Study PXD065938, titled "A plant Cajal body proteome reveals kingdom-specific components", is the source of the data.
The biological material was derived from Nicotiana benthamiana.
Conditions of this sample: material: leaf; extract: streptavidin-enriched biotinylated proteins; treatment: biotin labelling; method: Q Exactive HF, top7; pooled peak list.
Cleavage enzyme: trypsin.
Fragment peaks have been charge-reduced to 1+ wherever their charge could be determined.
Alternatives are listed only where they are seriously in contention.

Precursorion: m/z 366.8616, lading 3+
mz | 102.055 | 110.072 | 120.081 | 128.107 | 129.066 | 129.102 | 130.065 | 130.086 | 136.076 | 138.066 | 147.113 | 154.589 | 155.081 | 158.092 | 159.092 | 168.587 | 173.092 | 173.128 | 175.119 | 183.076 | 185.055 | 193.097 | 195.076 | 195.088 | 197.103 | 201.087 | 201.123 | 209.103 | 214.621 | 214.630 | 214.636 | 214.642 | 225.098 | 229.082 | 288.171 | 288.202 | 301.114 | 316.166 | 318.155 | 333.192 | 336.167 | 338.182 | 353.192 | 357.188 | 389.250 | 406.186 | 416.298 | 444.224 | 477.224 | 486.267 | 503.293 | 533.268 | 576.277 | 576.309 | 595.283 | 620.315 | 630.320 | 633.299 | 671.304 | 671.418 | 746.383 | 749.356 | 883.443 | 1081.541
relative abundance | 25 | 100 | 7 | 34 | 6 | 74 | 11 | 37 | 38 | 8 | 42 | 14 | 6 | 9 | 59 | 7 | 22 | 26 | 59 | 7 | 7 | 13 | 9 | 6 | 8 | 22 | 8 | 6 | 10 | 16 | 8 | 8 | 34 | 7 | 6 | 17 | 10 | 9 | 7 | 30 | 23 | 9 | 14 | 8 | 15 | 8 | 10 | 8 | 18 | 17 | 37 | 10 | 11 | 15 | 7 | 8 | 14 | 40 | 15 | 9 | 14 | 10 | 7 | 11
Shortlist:
1) KSHLGNEWK 99%
Calculated monoisotopic mass: 1097.5618 Da
Mass error: +1.1 ppm
Explained intensity: 48%
Cleavages seen: 6 of 8
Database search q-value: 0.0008
Observed mass: 1097.563 Da
Order not shown by the fragments: K1-S2, N6-E7
Interpreted peaks:
- 102.06: immonium E
- 110.07: immonium H
- 129.10: y1-H2O
- 130.09: y1-NH3
- 147.11: y1
- 159.09: immonium W
- 168.59: b3-NH3++
- 301.11: int. GNE
- 316.17: y2-NH3
- 333.19: y2
- 336.17: b3-NH3
- 338.18: int. SHL
- 353.19: b3
- 444.22: y3-H2O
- 477.22: y8-NH3++
- 576.28: y4
- 620.32: b6-NH3
- 633.30: y5
- 746.38: y6
- 749.36: b7-NH3
- 883.44: y7